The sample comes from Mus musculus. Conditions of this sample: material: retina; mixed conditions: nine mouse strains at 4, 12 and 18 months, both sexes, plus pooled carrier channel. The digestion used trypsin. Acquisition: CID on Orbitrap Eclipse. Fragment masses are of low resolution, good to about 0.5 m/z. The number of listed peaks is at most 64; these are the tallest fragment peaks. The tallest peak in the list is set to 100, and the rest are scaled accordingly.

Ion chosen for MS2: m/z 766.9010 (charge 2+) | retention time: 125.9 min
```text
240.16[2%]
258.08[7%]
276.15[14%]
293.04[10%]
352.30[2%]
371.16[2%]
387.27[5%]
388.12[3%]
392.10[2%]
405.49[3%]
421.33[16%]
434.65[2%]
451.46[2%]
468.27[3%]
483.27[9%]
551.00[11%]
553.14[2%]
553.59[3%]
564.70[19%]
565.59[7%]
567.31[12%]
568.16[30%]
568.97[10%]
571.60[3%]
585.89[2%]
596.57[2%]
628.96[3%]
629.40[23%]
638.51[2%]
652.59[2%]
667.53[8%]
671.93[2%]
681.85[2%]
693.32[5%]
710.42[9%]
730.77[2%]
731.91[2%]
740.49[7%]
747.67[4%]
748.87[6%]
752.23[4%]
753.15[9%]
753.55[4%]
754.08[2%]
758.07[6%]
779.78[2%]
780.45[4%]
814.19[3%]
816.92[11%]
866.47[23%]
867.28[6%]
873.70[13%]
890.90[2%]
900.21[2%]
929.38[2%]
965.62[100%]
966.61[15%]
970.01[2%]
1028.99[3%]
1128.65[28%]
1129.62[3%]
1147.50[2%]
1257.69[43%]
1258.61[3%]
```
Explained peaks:
y2 +QE: 276.15
y4 +YE: 568.16
y6 +LV: 780.45
b1 +(tmtpro)-Y: 468.27
b2 +V: 567.31
b3 +W: 753.55
b4 +L: 866.47
b5 +V: 965.62
b6 +Y: 1128.65
b7 +E: 1257.69
y2-H2O: 258.08
parent-H2O(2+): 758.07
y4 13C: 568.97
b4 13C: 867.28
b6 13C: 1129.62
b7 13C: 1258.61
Putative peptide: (tmtpro)-YVWLVYEQE
Confidence: very high
Other possibilities: none
PTMs: a TMTpro tag on the N-terminus | Calculated monoisotopic mass: 1531.7883 Da | Protein: Phosphatidylethanolamine-binding protein 1 (Pebp1, P70296) | Organism: Mus musculus | Stretches of unproven order: Q8-E9